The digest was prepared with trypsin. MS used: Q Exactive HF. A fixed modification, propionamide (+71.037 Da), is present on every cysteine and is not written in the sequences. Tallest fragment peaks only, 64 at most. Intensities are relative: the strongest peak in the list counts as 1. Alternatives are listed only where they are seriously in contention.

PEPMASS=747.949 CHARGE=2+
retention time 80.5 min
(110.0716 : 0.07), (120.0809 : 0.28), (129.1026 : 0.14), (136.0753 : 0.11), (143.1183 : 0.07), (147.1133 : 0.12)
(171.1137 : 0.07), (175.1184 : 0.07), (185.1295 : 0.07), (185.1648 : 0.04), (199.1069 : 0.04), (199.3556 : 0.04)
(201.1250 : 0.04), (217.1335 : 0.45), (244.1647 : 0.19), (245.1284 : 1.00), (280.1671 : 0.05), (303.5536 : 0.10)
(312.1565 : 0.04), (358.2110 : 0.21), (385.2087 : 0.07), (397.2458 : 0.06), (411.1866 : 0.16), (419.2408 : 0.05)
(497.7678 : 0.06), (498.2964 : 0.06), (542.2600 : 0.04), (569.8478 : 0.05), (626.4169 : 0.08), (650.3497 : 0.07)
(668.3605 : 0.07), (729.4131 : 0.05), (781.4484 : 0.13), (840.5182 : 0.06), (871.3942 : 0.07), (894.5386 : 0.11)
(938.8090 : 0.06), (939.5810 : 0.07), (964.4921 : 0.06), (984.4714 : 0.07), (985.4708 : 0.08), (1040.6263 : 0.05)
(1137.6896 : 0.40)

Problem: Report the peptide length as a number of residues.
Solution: A total of 14 residues.

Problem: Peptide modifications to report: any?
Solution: Nope.

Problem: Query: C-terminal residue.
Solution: K, that is, lysine.

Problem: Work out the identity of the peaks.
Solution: y1+ 147.11, y2+ 244.16, y6+ 626.42, y8+ 840.52, y9+ 939.58, y10+ 1040.63, y11+ 1137.69, b2+ 245.13, b3+ 358.21, y1-H2O+ 129.10, a2+ 217.13, internal PT-CO 171.11, internal PT 199.11, internal DGVL 385.21, internal PTVV 397.25, immonium F 120.08

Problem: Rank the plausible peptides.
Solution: PFLPTVVDGVLLPK (confidence 99%)

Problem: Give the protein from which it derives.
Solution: Carboxylic ester hydrolase (BREH1, F6RL89), residues 317 to 330 (not unique: other genes encoding it, 1).

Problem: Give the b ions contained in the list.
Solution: b2 and b3.